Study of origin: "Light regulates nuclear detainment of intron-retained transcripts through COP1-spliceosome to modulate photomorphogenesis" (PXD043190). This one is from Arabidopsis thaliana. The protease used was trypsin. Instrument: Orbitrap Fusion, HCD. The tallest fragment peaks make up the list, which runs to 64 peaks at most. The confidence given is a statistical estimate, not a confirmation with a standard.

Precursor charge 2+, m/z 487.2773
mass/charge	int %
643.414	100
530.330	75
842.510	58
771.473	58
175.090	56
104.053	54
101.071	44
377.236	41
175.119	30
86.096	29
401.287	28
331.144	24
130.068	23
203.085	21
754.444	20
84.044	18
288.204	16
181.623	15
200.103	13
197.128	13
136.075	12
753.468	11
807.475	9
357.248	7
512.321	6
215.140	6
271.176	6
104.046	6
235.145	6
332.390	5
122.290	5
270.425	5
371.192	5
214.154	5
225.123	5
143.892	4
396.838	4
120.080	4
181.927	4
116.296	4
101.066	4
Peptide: MAQIEILR, probability 0.99
PTMs: none | Calculated monoisotopic mass: 972.5426 Da | Precursor mass error: -2.7 ppm | Matched intensity: 83% | Bonds covered: 7 of 7 | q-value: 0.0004 | Observed mass: 972.540 Da | Specificity: one end was not made by the enzyme
Ions assigned: y1 = 175.119, y2 = 288.204, y3 = 401.287, y4 = 530.330, y5 = 643.414, y6 = 771.473, y7 = 842.510, b2 = 203.085, b3 = 331.144, y2-NH3 = 271.176, y4-H2O = 512.321, y6-H2O = 753.468, y6-NH3 = 754.444, y6-H2O^2 = 377.236, a2 = 175.090, internal AQ = 200.103, internal QIE = 371.192, immonium E-H2O = 84.044, immonium L/I = 86.096, immonium Q = 101.071, immonium M = 104.053